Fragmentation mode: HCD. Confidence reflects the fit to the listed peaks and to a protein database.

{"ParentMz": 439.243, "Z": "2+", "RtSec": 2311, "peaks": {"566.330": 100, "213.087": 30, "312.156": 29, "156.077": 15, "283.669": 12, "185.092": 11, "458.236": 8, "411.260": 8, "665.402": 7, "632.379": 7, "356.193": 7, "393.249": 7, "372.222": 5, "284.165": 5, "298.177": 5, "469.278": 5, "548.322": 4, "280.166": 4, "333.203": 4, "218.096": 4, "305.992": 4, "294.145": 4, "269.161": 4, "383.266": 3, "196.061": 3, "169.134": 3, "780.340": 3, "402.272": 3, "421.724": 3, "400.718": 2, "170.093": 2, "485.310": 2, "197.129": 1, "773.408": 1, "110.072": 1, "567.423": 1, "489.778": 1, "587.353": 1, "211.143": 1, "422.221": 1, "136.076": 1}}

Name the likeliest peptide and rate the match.
DPVPLSIH (very high)

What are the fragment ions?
{"imm(H)": 110.072, "y1": 156.077, "internal PV-CO": 169.134, "a2": 185.092, "internal PV": 197.129, "internal PL": 211.143, "b2": 213.087, "y2": 269.161, "internal PLS-H2O": 280.166, "y5 2+": 283.669, "b3-H2O": 294.145, "internal PLS": 298.177, "b3": 312.156, "y6 2+": 333.203, "y3": 356.193, "internal PLSI": 411.260, "y4": 469.278, "y5-H2O": 548.322, "y5": 566.330, "y6": 665.402}

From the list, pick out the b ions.
b2 and b3.

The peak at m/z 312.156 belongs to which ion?
m/z 312.156 represents b3, namely the first 3 residues (DPV), charge 1+.

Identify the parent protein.
Exosome complex component RRP45 (EXOSC9, Q06265), residues 181 to 188.

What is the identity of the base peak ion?
The ion y5 accounts for m/z 566.330: the last 5 residues (PLSIH), charge 1+.